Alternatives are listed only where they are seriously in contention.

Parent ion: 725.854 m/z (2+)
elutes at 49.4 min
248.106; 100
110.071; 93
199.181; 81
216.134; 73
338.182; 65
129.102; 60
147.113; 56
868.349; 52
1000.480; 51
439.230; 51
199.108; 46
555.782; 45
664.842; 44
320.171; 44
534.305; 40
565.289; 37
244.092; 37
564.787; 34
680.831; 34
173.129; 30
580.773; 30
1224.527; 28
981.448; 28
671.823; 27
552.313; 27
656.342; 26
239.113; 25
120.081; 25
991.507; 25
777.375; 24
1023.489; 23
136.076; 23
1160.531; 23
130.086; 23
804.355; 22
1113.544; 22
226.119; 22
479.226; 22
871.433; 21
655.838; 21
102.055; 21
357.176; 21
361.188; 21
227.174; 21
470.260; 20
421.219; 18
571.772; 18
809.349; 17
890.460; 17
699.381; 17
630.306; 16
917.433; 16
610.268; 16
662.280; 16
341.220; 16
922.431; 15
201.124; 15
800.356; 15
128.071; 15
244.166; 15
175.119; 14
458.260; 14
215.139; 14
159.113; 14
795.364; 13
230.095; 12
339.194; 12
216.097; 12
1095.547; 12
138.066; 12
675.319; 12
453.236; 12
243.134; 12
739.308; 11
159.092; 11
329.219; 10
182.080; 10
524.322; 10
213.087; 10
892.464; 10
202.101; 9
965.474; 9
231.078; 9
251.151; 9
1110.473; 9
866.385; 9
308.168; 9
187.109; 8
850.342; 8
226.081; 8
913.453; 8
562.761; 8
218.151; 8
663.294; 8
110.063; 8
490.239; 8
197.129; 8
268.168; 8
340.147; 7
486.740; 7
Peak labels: 147.113 = y1, 218.151 = y2, 479.226 = y5, 610.268 = y6, 739.308 = y7, 868.349 = y8, 981.448 = y9, 1110.473 = y10, 1224.527 = y11, 227.174 = b2, 341.220 = b3, 470.260 = b4, 129.102 = y1-H2O, 130.086 = y1-NH3, 201.124 = y2-NH3, 804.355 = y8-CH4SO, 850.342 = y8-H2O, 917.433 = y9-CH4SO, 1160.531 = y11-CH4SO, 453.236 = b4-NH3, 199.181 = a2, 102.055 = immonium E
Proposed peptide: LINEIEEMGGM(+15.99)AK
Reliability: probable
PTMs: oxidation on M11; Molecular formula: C60H103N15O22S2; Intensity explained: 25%; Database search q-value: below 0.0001; Protein: Methylmalonyl-CoA mutase, mitochondrial (MMUT, Q9GK13); Organism: Bos taurus; Order not shown by the fragments: G9-M11

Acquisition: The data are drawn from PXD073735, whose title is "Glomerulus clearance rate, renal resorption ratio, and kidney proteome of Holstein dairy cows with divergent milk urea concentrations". In terms of species, the sample is from Bos taurus. Proteins were digested with trypsin. Spectrometer: Q Exactive HF.